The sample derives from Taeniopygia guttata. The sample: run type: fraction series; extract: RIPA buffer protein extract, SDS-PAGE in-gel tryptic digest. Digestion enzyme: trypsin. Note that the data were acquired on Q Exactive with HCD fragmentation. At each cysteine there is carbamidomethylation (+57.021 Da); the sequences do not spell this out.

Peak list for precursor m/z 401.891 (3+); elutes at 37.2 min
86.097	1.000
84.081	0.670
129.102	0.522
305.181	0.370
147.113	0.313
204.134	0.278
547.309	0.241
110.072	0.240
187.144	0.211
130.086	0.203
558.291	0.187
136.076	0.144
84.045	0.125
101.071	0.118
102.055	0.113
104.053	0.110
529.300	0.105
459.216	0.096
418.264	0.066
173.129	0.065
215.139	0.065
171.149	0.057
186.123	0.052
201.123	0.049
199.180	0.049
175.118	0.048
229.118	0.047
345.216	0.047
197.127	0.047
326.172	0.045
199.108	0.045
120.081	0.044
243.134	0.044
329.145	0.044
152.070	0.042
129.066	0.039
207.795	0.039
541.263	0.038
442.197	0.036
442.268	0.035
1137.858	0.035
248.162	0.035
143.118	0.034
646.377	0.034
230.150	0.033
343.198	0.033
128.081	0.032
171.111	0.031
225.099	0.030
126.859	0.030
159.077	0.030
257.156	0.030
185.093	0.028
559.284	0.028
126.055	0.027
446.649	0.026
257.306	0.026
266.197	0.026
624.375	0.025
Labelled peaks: [(84.045, "imm(E-H2O)"), (84.081, "imm(K-NH3)"), (86.097, "imm(L/I)"), (102.055, "imm(E)"), (129.102, "y1-H2O"), (130.086, "y1-NH3"), (147.113, "y1"), (159.077, "internal-TG"), (186.123, "y2-H2O"), (187.144, "internal-IT-CO"), (197.127, "internal-IT-H2O"), (201.123, "y4-NH3++"), (204.134, "y2"), (215.139, "internal-IT"), (229.118, "internal-VE"), (230.150, "b2"), (243.134, "internal-EI"), (305.181, "y3"), (329.145, "internal-DNV"), (418.264, "y4"), (442.197, "b4-NH3"), (459.216, "b4"), (529.300, "y5-H2O"), (541.263, "b5-NH3"), (547.309, "y5"), (558.291, "b5"), (646.377, "y6")]
ID: TKDNVVEITGK
Est. probability: 99%
Not ruled out: none close
Elemental formula: C51H90N14O19
Matched intensity: 75%
Bonds covered: 8 of 10
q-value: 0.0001
Order taken from the database: T1-K2, D3-N4